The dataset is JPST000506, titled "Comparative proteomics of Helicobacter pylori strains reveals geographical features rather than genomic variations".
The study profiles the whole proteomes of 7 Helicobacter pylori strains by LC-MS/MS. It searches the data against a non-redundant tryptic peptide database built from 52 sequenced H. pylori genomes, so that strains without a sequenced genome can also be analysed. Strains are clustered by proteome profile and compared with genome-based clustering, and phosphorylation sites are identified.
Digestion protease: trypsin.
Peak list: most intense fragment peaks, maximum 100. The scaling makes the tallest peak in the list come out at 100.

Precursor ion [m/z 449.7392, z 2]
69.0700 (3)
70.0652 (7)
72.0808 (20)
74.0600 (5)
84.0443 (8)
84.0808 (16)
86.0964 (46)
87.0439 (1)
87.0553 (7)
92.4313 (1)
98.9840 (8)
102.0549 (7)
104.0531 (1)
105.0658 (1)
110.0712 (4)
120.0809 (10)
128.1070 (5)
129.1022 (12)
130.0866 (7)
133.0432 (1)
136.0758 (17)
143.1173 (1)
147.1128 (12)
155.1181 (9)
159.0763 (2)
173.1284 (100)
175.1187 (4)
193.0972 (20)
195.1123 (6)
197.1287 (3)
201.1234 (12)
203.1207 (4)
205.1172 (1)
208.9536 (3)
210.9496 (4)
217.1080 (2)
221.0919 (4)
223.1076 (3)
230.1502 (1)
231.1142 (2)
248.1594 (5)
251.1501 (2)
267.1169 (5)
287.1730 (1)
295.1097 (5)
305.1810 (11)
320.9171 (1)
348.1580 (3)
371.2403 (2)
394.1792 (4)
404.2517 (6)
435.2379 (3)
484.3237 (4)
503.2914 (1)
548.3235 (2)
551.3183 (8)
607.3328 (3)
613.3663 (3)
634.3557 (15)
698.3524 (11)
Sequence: SIM[Oxidation]FVGTK - 0.99
Formula: C40H67N9O12S
Error: +1.0 ppm
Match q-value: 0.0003
Source protein: Small ribosomal subunit protein uS2 (rpsB, P56009)
Protein positions: 64-71
Organism: Helicobacter pylori
Ion assignments:
72.0808,V immonium
74.0600,T immonium
84.0808,K-NH3 immonium
86.0964,L/I immonium
104.0531,M immonium
120.0809,F immonium
129.1022,y1-H2O
130.0866,y1-NH3
147.1128,y1
159.0763,internal GT
173.1284,a2
201.1234,b2
230.1502,y2-H2O
248.1594,y2
267.1169,internal M[Oxidation]F-CO
287.1730,y3-H2O
295.1097,internal M[Oxidation]F
305.1810,y3
348.1580,b3
394.1792,internal M[Oxidation]FV
404.2517,y4
551.3183,y5
634.3557,y6-CH4SO
698.3524,y6